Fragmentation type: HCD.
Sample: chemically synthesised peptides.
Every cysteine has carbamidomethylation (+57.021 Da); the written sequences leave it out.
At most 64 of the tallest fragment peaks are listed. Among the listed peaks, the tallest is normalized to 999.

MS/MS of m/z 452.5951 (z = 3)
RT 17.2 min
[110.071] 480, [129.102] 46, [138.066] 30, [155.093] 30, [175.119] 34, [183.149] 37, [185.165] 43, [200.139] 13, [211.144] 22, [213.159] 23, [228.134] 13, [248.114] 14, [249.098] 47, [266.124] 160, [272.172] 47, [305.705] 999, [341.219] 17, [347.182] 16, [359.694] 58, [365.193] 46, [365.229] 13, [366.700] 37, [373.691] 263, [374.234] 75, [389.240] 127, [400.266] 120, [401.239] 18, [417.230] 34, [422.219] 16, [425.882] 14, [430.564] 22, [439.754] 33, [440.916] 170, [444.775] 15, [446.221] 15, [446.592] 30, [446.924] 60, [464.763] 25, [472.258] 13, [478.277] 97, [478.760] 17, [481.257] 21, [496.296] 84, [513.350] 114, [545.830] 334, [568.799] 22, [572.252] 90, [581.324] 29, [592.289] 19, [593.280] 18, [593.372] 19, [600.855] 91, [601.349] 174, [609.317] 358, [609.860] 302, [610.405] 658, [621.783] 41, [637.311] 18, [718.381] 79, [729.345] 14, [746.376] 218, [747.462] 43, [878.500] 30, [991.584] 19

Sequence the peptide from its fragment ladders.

The precursor is at m/z 452.5951, its charge is 3+, and its neutral mass is 1354.763 Da.

Reading from the C-terminal end, the y series starts at water plus a proton (19.018):
y1 175.119: +156.101 = R
y2 272.172: +97.053 = P
y3 400.266: +128.094 = K
y4 513.350: +113.084 = L/I
y5 610.405: +97.055 = P
y6 747.462: +137.057 = H
y7 878.500: +131.038 = M
y8 991.584: +113.084 = L/I
Step from the last y ion to MH+: 364.19 = an unread stretch

b ladder, read from the N-terminal end, beginning with a proton (1.007):
b2 266.124: +265.117 = a gap (could be H + Q, in either order)
b3 365.193: +99.069 = V
b4 478.277: +113.084 = L/I
b5 609.317: +131.040 = M
b6 746.376: +137.059 = H

Sequence with mass gaps: [265.117]VLMHPLKPR. Read L as L or I.

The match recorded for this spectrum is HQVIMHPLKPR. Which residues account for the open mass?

Gap 265.117 -> HQ (265.117)
Its calculated mass is 1354.766 Da, and the precursor gives 1354.763.

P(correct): 99%
Annotation:
y1 175.119
y2 272.172
y3 400.266
y4 513.350
y5 610.405
y5++ 305.705
y6 747.462
y6++ 374.234
y7 878.500
y7++ 439.754
y8 991.584
y8++ 496.296
y9++ 545.830
y10++ 609.860
b2 266.124
b3 365.193
b4 478.277
b5 609.317
b6 746.376
b6++ 373.691
b7++ 422.219
b8++ 478.760
y5-NH3 593.372
y10-NH3++ 601.349
b2-H2O 248.114
b2-NH3 249.098
b3-H2O 347.182
b5-NH3 592.289
b6-NH3 729.345
a5 581.324
a6 718.381
p-H2O+++ 446.592
p-NH3+++ 446.924
internal PL-CO 183.149
internal VI-CO 185.165
internal QV-CO 200.139
internal PL 211.144
internal VI 213.159
internal QV 228.134
internal QVI 341.219
internal QVIM 472.258
internal VIMH 481.257
Imm-H 110.071